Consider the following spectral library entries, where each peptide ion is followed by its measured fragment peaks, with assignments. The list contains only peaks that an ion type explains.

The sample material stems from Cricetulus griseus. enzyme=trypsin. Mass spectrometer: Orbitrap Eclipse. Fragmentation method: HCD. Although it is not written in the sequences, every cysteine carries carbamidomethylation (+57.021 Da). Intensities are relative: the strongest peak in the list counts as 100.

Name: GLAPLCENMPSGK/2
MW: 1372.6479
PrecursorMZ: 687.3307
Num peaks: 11
143.118 38 a2
147.113 41 y1
171.113 43 b2
242.150 35 b3
388.219 31 y4
566.758 100 y10++
602.270 21 y11++
837.407 23 b8-H2O
922.378 48 y8
1035.464 19 y9
1132.516 59 y10
Confidence: 99%